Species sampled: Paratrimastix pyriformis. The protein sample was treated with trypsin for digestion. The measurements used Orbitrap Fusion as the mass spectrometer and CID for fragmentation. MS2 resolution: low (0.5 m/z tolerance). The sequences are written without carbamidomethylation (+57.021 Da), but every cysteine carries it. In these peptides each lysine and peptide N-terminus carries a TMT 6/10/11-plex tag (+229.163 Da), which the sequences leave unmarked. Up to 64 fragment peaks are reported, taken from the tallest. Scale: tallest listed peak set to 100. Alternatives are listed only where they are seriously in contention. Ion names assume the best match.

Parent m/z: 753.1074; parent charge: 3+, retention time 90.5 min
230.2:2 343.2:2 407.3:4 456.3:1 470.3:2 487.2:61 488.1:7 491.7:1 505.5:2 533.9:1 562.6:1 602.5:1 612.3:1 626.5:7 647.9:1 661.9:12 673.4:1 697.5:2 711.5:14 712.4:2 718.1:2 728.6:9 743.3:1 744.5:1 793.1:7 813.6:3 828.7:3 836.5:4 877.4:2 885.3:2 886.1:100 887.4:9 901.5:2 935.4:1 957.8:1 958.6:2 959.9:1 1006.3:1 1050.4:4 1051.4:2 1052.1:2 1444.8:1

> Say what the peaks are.
487.2 → y4
836.5 → y7 +YAD
935.4 → y8 +V
813.6 → b3 +LLK
407.3 → b3 2+
505.5 → b5 2+ +PV
626.5 → b8 2+ +GGQ
661.9 → b9 2+ +A
711.5 → b10 2+ +V
793.1 → b11 2+ +Y
828.7 → b12 2+ +A
886.1 → b13 2+ +D
488.1 → y4 isotope

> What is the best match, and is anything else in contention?
LLKPVGGQAVYADPNTR
ID confidence: 99%
Lower-ranked matches: none

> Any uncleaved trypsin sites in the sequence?
No site was missed.

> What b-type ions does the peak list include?
b3, b5, b8, b9, b10, b11, b12 and b13.

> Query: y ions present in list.
y4, y7 and y8.

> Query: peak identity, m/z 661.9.
The peak at m/z 661.9 is b9 2+: the first 9 residues (LLKPVGGQA), charge 2+.